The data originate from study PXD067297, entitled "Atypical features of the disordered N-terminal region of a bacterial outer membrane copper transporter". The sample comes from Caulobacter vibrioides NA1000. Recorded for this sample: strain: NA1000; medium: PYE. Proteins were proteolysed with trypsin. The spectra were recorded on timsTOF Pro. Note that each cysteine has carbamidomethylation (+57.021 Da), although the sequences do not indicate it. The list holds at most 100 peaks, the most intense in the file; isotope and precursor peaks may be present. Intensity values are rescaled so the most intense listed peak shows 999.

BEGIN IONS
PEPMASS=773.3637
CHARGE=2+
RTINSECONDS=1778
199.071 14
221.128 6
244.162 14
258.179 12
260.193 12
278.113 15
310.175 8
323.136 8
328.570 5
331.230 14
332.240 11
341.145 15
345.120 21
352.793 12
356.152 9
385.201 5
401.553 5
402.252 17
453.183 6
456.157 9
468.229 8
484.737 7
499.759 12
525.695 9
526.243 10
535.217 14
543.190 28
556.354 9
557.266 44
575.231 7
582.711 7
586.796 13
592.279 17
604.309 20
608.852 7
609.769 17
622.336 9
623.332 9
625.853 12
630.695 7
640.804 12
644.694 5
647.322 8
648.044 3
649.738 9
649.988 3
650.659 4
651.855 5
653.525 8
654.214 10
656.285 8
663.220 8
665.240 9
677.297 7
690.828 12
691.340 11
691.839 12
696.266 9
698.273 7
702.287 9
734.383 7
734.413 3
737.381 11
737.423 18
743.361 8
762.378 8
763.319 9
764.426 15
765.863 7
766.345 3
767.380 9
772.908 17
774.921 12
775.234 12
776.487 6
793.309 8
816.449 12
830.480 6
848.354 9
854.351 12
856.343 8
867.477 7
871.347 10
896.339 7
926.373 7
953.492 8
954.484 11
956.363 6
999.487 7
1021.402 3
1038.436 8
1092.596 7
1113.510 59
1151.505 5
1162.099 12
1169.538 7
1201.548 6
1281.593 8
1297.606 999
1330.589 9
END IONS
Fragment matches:
260.193: y(2) +LK
331.230: y(3) +A
737.423: y(7)
953.492: y(9) +SE
1113.510: y(10) +C
557.266: y(10)^2+
1297.606: y(12) +PS
592.279: y(11)-NH3^2+
640.804: y(12)-NH3^2+
690.828: y(13)-H2O^2+
575.231: b(5)-H2O
221.128: a(2)
345.120: internal-PSC
ID: FTPSCSEYTAAALK [very likely]
Mods: only the fixed ones | Monoisotopic mass: 1544.7181 Da | Error: -3.4 ppm | Source protein: Putative membrane protein insertion efficiency factor (CCNA_00495, B8GZS6) | Protein positions: 29-42 | Protein's organism: Caulobacter vibrioides | Observed mass: 1544.713 Da | Order not fixed by the main ion series: F1-T2, P3-S4, S6-E7, Y8-A11, L13-K14